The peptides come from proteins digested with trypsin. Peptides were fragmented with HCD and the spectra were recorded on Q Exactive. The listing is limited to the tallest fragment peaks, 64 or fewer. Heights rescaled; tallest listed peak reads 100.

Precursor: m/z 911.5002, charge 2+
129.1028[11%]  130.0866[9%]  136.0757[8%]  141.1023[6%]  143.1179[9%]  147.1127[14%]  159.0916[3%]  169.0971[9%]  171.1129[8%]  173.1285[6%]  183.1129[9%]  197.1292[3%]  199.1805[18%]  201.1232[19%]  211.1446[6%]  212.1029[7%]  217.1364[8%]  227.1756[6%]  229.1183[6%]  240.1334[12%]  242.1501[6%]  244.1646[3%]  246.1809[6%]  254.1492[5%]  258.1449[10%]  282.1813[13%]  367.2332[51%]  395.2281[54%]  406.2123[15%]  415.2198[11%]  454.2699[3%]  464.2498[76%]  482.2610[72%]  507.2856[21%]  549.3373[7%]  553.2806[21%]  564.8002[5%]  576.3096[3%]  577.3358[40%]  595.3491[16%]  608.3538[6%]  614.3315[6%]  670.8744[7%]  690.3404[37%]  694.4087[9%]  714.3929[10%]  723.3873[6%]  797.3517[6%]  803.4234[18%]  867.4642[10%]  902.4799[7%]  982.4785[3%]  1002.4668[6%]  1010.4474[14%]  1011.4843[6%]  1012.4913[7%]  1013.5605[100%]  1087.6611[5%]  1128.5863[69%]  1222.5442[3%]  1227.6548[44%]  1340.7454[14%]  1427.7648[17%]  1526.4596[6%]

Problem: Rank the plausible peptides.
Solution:
1) [-17.0265]-QLGLSLVDPLLHFC[+57.0215]VK, probability 0.99

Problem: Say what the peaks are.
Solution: y(1)-H2O at 129.1028, y(1)-NH3 at 130.0866, internal-LG-CO at 143.1179, y(1) at 147.1127, internal-LG at 171.1129, internal-LS-CO at 173.1285, internal-LS-H2O at 183.1129, a(2) at 197.1292, internal-LL-CO at 199.1805, internal-LS at 201.1232, internal-PL at 211.1446, internal-LL at 227.1756, internal-GLS-H2O at 240.1334, y(2) at 246.1809, a(3) at 254.1492, internal-GLS at 258.1449, a(4) at 367.2332, b(4) at 395.2281, y(3) at 406.2123, internal-SLVD at 415.2198, a(5) at 454.2699, b(5)-H2O at 464.2498, b(5) at 482.2610, y(8)++ at 507.2856, y(4) at 553.2806, y(9)++ at 564.8002, b(6)-H2O at 577.3358, b(6) at 595.3491, internal-PLLHF at 608.3538, y(10)++ at 614.3315, y(11)++ at 670.8744, y(5) at 690.3404, b(7) at 694.4087, y(12)++ at 714.3929, y(6) at 803.4234, y(8) at 1013.5605, y(9) at 1128.5863, y(10) at 1227.6548, y(11) at 1340.7454, y(12) at 1427.7648